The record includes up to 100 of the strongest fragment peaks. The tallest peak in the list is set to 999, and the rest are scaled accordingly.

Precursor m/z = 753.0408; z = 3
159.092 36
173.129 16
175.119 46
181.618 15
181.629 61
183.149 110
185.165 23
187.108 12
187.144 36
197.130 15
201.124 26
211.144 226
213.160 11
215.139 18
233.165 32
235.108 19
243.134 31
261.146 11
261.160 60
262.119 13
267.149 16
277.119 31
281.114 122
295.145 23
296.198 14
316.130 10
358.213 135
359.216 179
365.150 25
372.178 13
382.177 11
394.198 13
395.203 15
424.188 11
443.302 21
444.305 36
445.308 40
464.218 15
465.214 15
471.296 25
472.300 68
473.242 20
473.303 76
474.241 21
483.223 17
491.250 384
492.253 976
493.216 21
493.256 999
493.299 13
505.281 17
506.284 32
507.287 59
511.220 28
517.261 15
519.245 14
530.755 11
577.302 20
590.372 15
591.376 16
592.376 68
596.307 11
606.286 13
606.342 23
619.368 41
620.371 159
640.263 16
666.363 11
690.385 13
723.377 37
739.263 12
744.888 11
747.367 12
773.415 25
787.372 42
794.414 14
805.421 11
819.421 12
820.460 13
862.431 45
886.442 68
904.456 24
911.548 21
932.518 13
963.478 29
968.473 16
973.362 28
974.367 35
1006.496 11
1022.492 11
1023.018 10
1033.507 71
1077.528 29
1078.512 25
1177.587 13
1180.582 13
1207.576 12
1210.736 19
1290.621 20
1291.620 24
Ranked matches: {"DVFRPGDVFFNTGDLLVCDK": 0.90}
Modifications: none
Monoisotopic mass: 2256.0885 Da
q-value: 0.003
Residues the ladder does not order: D1-D7, C18-K20
Fragment annotation: 1033.51 -> b(9), 886.44 -> b(8), 862.43 -> y(8), 787.37 -> b(7), 1077.53 -> y(10), 963.48 -> y(9), 365.15 -> y(3), 473.24 -> y(9)-H2O(2+), 577.30 -> y(5), 464.22 -> y(4), 517.26 -> b(9)(2+), 690.39 -> y(6), 394.20 -> b(7)(2+), 1180.58 -> b(10), 1207.58 -> y(11)-NH3, 747.37 -> prec-NH3(3+), 187.11 -> a(2), 805.42 -> y(7), 530.76 -> y(10)-NH3(2+)

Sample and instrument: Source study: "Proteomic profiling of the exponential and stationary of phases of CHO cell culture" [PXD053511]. Sampled organism(s): Cricetulus griseus. Sample details: strain: CHO-K1GS (non-antibody producing); material: cell pellet; medium: CD FortiCHO with 4 mM L-glutamine; treatment: cycloheximide before harvest; dose: 100 µg/ml for 5 min; time: 96 h (exponential phase). Digestion was done with trypsin. Spectra from Orbitrap Eclipse, fragmentation method HCD.